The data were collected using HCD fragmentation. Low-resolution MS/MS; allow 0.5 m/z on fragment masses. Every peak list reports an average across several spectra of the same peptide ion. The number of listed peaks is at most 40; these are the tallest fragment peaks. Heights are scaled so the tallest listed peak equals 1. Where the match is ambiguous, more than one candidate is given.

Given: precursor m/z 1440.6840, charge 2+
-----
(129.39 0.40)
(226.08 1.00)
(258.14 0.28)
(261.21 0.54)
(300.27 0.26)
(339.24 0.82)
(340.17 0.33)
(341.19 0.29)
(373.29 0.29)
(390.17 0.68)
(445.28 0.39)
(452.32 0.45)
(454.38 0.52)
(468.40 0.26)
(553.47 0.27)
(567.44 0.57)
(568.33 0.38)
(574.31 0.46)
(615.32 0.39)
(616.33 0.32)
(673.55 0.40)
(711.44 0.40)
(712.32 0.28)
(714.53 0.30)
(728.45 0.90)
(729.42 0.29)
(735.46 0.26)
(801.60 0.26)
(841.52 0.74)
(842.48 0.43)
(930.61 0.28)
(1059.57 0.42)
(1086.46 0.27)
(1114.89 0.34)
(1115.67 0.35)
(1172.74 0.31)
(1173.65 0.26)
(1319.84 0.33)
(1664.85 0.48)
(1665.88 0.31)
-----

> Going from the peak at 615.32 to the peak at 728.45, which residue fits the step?
The gap equals 113.13 and corresponds to leucine or isoleucine (L/I), which has a residue mass of 113.08.

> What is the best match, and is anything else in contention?
C(+57.02)NDPQLIDFIESEFLEEQVEAINK
Confidence: 99%

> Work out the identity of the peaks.
258.14 is b2-17; 261.21 is y2; 373.29 is b3-17; 390.17 is b3; 445.28 is y4; 574.31 is y5; 615.32 is b5; 673.55 is y6; 711.44 is b6-17; 728.45 is b6; 729.42 is b6+i; 801.60 is y7; 841.52 is b7; 842.48 is b7+i; 930.61 is y8; 1059.57 is y9; 1086.46 is b9-17; 1172.74 is y10; 1173.65 is y10+i; 1319.84 is y11; 1664.85 is y14; 1665.88 is y14+i

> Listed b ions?
b3, b5, b6 and b7.

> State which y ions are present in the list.
y2, y4, y5, y6, y7, y8, y9, y10, y11 and y14.